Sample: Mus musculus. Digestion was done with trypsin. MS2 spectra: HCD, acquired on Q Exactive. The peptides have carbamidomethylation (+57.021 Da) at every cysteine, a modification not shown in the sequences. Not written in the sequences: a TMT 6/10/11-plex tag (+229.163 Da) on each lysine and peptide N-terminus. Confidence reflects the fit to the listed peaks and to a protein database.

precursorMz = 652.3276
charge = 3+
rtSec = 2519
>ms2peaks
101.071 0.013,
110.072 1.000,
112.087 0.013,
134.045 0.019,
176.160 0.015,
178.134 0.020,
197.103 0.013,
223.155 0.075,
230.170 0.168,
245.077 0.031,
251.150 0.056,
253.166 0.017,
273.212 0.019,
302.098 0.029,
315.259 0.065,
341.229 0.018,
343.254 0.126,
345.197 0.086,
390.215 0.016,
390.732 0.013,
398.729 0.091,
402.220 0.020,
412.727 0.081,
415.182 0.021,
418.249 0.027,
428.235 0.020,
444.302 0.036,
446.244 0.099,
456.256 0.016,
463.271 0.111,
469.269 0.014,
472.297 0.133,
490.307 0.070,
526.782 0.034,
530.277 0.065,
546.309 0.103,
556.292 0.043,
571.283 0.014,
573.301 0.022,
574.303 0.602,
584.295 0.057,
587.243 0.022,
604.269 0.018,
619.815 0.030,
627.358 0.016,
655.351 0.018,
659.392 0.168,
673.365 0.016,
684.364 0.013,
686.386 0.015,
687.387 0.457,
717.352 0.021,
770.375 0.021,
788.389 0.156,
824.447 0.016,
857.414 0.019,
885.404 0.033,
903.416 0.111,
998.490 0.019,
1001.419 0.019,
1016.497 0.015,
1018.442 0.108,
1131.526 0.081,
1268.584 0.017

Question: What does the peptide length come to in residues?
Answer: 15 residues long.

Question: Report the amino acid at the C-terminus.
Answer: Aspartate, i.e. D.

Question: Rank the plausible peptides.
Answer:
- DTQLHLDDALRGQED	very strong, 99%

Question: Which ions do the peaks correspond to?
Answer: 134.05 y1 | 604.27 y5 | 717.35 y6 | 788.39 y7 | 903.42 y8 | 1018.44 y9 | 1131.53 y10 | 1268.58 y11 | 345.20 b1 | 446.24 b2 | 574.30 b3 | 687.39 b4 | 824.45 b5 | 412.73 b5²⁺ | 469.27 b6²⁺ | 526.78 b7²⁺ | 584.30 b8²⁺ | 619.82 b9²⁺ | 245.08 y2-H2O | 587.24 y5-NH3 | 770.38 y7-H2O | 885.40 y8-H2O | 1001.42 y9-NH3 | 428.24 b2-H2O | 556.29 b3-H2O | 418.25 a2 | 546.31 a3 | 659.39 a4 | 223.16 internal-LH-CO | 251.15 internal-LH | 302.10 internal-DDA | 341.23 internal-ALR | 415.18 internal-LDDA | 456.26 internal-DALR | 101.07 immonium Q | 110.07 immonium H | 112.09 immonium R-NH3 | 230.17 cleaved tag

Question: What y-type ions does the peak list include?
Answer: y1, y5, y6, y7, y8, y9, y10 and y11.

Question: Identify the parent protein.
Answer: Myosin-2 (Myh2, G3UW82), residues 1659 to 1673; it is shared, with other genes numbering 3.